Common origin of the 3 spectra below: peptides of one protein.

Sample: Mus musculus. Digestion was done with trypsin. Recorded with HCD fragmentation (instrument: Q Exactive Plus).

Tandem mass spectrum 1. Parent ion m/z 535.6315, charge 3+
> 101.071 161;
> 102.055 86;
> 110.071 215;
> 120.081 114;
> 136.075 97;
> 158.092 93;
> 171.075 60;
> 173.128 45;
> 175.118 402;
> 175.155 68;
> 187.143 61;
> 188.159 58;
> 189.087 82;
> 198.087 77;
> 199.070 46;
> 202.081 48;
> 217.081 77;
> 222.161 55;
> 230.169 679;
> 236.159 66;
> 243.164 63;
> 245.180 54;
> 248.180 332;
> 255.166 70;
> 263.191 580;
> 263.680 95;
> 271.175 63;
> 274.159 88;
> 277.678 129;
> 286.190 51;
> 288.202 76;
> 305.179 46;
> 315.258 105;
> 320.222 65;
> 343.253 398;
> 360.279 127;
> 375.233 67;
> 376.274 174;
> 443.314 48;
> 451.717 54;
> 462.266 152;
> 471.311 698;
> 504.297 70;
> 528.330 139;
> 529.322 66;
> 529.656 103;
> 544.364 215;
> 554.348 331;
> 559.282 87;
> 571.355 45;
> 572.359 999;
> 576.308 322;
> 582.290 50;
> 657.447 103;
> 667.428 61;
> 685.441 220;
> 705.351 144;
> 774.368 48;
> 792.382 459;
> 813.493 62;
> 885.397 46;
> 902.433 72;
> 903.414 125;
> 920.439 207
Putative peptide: [TMT6plex]-LQTLQSENSSLR - firm, 99%
Fragment ions: 101.07 -> immonium Q | 102.06 -> immonium E | 158.09 -> y1-NH3 | 175.12 -> y1 | 189.09 -> internal-SE-CO | 199.07 -> internal-SE-H2O | 202.08 -> internal-NS | 217.08 -> internal-SE | 230.17 -> cleaved tag | 271.18 -> y2-NH3 | 288.20 -> y2 | 315.26 -> a1 | 343.25 -> b1 | 375.23 -> y3 | 443.31 -> a2 | 451.72 -> y8-H2O 2+ | 462.27 -> y4 | 471.31 -> b2 | 544.36 -> a3 | 554.35 -> b3-H2O | 559.28 -> y5-NH3 | 572.36 -> b3 | 576.31 -> y5 | 657.45 -> a4 | 667.43 -> b4-H2O | 685.44 -> b4 | 705.35 -> y6 | 774.37 -> y7-H2O | 792.38 -> y7 | 813.49 -> b5 | 902.43 -> y8-H2O | 903.41 -> y8-NH3 | 920.44 -> y8

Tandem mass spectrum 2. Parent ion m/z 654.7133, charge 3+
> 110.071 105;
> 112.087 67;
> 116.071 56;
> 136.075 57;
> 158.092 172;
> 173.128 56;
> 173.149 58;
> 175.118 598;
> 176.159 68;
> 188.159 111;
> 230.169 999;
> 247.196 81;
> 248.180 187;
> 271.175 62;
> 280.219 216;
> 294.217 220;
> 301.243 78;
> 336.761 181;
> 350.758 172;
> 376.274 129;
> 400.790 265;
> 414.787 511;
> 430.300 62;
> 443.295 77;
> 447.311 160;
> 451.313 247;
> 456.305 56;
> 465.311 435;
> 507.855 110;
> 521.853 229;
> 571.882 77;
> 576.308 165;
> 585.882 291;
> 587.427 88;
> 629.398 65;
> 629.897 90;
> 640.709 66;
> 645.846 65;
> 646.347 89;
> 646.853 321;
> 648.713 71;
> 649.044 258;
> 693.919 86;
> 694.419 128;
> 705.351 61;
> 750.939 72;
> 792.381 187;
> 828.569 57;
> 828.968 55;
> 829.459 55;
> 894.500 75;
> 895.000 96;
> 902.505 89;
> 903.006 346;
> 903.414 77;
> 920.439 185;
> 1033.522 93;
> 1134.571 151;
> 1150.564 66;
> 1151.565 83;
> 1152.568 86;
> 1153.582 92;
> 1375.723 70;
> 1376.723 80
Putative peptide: [TMT6plex]-K[TMT6plex]LQTLQSENSSLR - firm, 99%
Fragment ions: 112.09 -> immonium R-NH3 | 158.09 -> y1-NH3 | 175.12 -> y1 | 230.17 -> cleaved tag | 271.18 -> y2-NH3 | 294.22 -> b1 2+ | 350.76 -> b2 2+ | 414.79 -> b3 2+ | 456.31 -> b4-H2O 2+ | 465.31 -> b4 2+ | 521.85 -> b5 2+ | 576.31 -> y5 | 585.88 -> b6 2+ | 587.43 -> b1 | 629.40 -> b7 2+ | 629.90 -> b7 2+ iso1 | 648.71 -> precursor-H2O 3+ | 649.04 -> precursor-NH3 3+ | 693.92 -> b8 2+ | 694.42 -> b8 2+ iso1 | 705.35 -> y6 | 750.94 -> b9 2+ | 792.38 -> y7 | 828.57 -> b3 | 828.97 -> b11-H2O 2+ | 829.46 -> b11-NH3 2+ | 903.41 -> y8-NH3 | 920.44 -> y8 | 1033.52 -> y9 | 1134.57 -> y10 | 1375.72 -> y12 | 1376.72 -> y12 iso1

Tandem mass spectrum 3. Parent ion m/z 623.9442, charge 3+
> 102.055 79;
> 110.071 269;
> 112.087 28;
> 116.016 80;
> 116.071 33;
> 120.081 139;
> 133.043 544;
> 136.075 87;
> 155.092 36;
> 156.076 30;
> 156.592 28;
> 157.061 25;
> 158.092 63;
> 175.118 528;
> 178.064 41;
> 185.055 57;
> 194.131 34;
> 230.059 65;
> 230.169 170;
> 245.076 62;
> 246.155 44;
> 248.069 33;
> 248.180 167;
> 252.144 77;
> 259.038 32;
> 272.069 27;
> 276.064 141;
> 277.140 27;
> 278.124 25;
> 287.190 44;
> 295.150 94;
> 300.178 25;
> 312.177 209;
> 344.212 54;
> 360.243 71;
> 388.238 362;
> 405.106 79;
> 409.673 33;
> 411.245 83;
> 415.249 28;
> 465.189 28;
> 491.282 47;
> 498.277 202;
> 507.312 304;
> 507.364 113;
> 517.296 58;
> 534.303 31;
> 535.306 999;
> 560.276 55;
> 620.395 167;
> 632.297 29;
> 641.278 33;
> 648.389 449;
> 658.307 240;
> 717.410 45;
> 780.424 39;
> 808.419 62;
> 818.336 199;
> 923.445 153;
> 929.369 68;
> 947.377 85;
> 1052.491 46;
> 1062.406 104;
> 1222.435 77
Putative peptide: [TMT6plex]-GTFIC[Carbamidomethyl]DEC[Carbamidomethyl]C[Carbamidomethyl]SVHR - firm, 99%
Fragment ions: 102.06 -> immonium E | 110.07 -> immonium H | 112.09 -> immonium R-NH3 | 120.08 -> immonium F | 133.04 -> immonium C(cam) | 156.59 -> y2 2+ | 158.09 -> y1-NH3 | 175.12 -> y1 | 230.06 -> internal-C[Carbamidomethyl]S-H2O | 230.17 -> cleaved tag | 245.08 -> internal-DE | 248.07 -> internal-C[Carbamidomethyl]S | 276.06 -> internal-C[Carbamidomethyl]D | 287.19 -> b1 | 295.15 -> y2-NH3 | 312.18 -> y2 | 360.24 -> a2 | 388.24 -> b2 | 405.11 -> internal-C[Carbamidomethyl]DE | 409.67 -> y6 2+ | 411.25 -> y3 | 465.19 -> y7-H2O 2+ | 498.28 -> y4 | 507.31 -> a3 | 517.30 -> b3-H2O | 535.31 -> b3 | 620.40 -> a4 | 641.28 -> y5-NH3 | 648.39 -> b4 | 658.31 -> y5 | 780.42 -> a5 | 808.42 -> b5 | 818.34 -> y6 | 923.45 -> b6 | 929.37 -> y7-H2O | 947.38 -> y7 | 1052.49 -> b7 | 1062.41 -> y8 | 1222.44 -> y9

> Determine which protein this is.
ARF GTPase-activating protein GIT2 (Git2, Q9JLQ2).

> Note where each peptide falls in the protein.
GTFICDECCSVHR (27-39), KLQTLQSENSSLR (413-425), LQTLQSENSSLR (414-425).

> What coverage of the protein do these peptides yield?
26/708 residues (4%).